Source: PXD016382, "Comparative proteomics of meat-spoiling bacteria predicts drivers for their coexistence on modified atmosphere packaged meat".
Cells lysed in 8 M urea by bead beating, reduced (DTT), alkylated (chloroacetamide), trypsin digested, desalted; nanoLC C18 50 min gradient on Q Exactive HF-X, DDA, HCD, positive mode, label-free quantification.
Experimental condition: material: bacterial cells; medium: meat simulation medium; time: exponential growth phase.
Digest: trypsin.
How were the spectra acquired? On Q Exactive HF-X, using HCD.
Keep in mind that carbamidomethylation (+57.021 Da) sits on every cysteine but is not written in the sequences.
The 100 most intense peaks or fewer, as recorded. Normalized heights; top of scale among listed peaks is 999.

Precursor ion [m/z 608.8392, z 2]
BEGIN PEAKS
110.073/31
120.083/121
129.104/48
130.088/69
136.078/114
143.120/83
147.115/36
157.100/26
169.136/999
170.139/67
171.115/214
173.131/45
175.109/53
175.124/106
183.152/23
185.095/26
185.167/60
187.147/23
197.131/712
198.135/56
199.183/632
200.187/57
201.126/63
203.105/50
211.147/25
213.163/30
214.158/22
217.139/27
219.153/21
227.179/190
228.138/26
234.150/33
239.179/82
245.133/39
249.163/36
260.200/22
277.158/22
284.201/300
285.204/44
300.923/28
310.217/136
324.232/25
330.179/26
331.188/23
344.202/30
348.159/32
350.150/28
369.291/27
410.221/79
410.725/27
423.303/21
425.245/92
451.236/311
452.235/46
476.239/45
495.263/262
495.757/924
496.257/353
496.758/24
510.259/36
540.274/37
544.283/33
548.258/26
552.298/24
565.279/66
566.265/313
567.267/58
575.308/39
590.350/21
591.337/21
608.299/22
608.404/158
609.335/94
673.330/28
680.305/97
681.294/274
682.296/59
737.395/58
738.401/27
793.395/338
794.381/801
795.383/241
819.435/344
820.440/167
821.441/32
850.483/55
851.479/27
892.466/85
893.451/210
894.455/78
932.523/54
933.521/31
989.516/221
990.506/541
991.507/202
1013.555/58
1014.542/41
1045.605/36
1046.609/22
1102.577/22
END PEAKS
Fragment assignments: y1 +R 175.12, y3 +FE 451.24, y4 +N(deam) 566.27, y5 +D 681.29, y6 +L 794.38, y7 +V 893.45, y8 +P 990.51, y8²⁺ 495.76, y9²⁺ +L 552.30, b2 +LL 227.18, b3 +P 324.23, b4 +V 423.30, y4-H2O 548.26, a2 199.18, int(PV-CO) 169.14, int(LP-CO) 183.15, int(VL-CO) 185.17, int(PV) 197.13, int(LP) 211.15, int(VL) 213.16, int(LPV) 310.22, int(PVLD) 425.25, int(PVLDN(deam)) 540.27, Imm-F 120.08, int(PV-CO)+i 170.14, int(PV)+i 198.14, a2+i 200.19, y3+i 452.24, y8²⁺+i 496.26, y8²⁺+2i 496.76, y4+i 567.27, y5+i 682.30, y6+i 795.38, y7+i 894.46, y8+i 991.51
Sequences that fit: {"LLPVLDN(deam)FER": "near certain, 98%"}
Modified residues: deamidation on N7
Mass error: +11.4 ppm
Share of listed intensity explained: 64%
Species: Brochothrix thermosphacta
Measured neutral mass: 1215.664 Da
Order taken from the database: F8-E9